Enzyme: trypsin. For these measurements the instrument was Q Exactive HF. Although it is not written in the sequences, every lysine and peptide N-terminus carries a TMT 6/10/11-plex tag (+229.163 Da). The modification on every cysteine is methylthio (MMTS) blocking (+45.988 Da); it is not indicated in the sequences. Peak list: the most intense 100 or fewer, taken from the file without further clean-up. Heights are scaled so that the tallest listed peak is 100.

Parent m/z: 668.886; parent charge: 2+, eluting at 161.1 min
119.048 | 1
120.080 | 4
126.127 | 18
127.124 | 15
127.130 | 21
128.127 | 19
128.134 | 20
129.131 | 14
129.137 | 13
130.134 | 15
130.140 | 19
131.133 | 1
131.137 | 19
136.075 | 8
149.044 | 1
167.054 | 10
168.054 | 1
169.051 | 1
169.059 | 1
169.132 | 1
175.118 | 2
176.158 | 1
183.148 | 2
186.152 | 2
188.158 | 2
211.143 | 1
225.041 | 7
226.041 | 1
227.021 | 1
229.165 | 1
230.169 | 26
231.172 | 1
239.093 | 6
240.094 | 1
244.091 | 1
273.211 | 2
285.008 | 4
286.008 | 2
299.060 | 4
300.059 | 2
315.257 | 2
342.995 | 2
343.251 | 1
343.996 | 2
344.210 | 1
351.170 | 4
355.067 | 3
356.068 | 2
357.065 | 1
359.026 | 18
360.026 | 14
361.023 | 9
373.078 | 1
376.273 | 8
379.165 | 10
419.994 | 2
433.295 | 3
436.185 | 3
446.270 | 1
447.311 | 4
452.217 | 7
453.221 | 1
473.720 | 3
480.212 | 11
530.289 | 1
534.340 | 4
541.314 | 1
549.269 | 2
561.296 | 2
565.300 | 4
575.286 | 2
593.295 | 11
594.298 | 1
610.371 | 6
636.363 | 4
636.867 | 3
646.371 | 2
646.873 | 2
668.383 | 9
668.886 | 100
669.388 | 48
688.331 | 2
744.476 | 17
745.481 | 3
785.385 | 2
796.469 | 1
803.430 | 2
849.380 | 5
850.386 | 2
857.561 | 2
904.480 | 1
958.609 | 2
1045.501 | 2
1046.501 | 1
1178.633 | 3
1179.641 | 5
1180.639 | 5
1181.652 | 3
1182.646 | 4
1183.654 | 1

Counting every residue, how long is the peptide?
Its length is 8 residues.

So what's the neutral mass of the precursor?
First m/z − 1.00728, then × 2: 1335.757 Da.

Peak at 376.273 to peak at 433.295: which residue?
Gap of 57.022 observed, consistent with residue mass 57.021 for glycine (G).

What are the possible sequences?
CTLPLTGK
Probability: 99%

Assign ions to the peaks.
376.273 y1 +K, 433.295 y2 +G, 534.340 y3 +T, 744.476 y5 +PL, 857.561 y6 +L, 958.609 y7 +T, 379.165 b1 +C, 480.212 b2 +T, 593.295 b3 +L, 803.430 b5 +PL, 904.480 b6 +T, 575.286 b3-H2O, 351.170 a1, 452.217 a2, 565.300 a3, 668.886 prec++, 230.169 cleaved tag, 126.127 reporter, 127.124 reporter, 127.130 reporter, 128.127 reporter, 128.134 reporter, 129.131 reporter, 129.137 reporter, 130.134 reporter, 130.140 reporter, 131.133 reporter, 131.137 reporter, 231.172 cleaved tag iso1, 453.221 a2 iso1, 594.298 b3 iso1, 669.388 prec++ iso1, 745.481 y5 iso1